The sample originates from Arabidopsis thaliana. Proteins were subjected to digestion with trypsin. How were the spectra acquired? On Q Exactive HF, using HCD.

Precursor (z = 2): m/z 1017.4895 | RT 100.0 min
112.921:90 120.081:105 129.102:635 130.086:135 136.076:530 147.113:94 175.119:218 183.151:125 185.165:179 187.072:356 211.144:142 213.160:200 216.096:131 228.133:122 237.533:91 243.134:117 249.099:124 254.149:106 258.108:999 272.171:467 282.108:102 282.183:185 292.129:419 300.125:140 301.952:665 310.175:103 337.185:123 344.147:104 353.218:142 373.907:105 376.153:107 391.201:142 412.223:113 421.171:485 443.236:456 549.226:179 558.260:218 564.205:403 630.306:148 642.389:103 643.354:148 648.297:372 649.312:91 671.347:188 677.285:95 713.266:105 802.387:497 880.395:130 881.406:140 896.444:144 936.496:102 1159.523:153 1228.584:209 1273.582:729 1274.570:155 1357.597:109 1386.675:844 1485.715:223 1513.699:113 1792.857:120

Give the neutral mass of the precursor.
(m/z − 1.00728) × 2 = 2032.964 Da.

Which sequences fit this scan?
DAAYQVINDELMLDGNPR
Certainty: 0.90

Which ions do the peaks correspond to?
258.108: b3 | 1386.675: y12 | 1273.582: y11 | 136.076: imm(Y) | 802.387: y7 | 421.171: b4 | 272.171: y2 | 443.236: y4 | 292.129: internal YQ | 648.297: b6 | 187.072: b2 | 175.119: y1 | 558.260: y5 | 213.160: internal VI | 671.347: y6 | 549.226: b5 | 185.165: internal VI-CO | 228.133: internal QV | 243.134: internal EL

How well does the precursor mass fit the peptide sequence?
Calculated m/z: 1017.4835; error: +5.9 ppm.

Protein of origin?
Glutamate decarboxylase 5 (GAD5, Q9LSH2), residues 39 to 56; number of other genes with the same peptide: 2.

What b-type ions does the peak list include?
b2, b3, b4, b5 and b6.

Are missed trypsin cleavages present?
None.